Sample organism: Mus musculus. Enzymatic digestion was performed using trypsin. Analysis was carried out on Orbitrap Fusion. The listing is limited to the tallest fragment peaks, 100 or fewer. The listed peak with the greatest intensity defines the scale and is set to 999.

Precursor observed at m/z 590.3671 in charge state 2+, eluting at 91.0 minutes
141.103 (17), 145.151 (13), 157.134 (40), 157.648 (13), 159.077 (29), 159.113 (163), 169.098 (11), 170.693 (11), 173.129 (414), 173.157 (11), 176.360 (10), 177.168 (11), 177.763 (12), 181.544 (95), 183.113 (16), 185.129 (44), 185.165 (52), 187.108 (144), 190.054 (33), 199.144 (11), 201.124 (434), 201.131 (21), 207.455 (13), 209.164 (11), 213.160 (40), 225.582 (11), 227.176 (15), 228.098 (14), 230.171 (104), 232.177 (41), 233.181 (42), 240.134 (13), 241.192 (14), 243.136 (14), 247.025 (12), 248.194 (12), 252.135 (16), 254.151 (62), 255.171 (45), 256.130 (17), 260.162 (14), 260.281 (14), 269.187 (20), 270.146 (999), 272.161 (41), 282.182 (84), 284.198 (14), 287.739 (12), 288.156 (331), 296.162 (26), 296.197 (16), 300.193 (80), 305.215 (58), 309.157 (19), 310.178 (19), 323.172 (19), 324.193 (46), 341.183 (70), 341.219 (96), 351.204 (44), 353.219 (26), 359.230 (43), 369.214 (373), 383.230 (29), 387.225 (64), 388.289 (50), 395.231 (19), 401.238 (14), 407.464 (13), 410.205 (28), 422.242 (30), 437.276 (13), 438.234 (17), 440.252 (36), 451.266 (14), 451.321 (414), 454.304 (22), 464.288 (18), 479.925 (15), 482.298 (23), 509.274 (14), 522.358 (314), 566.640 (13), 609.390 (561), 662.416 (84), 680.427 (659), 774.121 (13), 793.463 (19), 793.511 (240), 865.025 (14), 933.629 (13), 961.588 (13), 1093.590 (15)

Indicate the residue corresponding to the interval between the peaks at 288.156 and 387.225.
Subtraction gives 99.069, which matches the residue mass of valine (V) (99.068).

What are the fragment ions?
| m/z | ion |
|---|---|
| 451.321 | y1 +K[TMTpro] |
| 522.358 | y2 +A |
| 609.390 | y3 +S |
| 680.427 | y4 +A |
| 793.511 | y5 +I |
| 201.124 | b2 +SL |
| 288.156 | b3 +S |
| 387.225 | b4 +V |
| 662.416 | y4-H2O |
| 183.113 | b2-H2O |
| 270.146 | b3-H2O |
| 369.214 | b4-H2O |
| 482.298 | b5-H2O |
| 173.129 | a2 |
| 260.162 | a3 |
| 359.230 | a4 |
| 157.134 | internal IA-CO |
| 159.077 | internal AS |
| 159.113 | internal SV-CO |
| 169.098 | internal SV-H2O |
| 185.129 | internal IA |
| 185.165 | internal VI-CO |
| 187.108 | internal SV |
| 213.160 | internal VI |
| 254.151 | internal IAS-H2O |
| 272.161 | internal IAS |
| 282.182 | internal LSV-H2O |
| 284.198 | internal VIA |
| 300.193 | internal LSV |
| 305.215 | whole tag |

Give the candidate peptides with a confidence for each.
SLSVIASAK[TMTpro]
Confidence: 0.99

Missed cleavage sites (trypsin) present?
None present.

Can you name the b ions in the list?
b2, b3 and b4.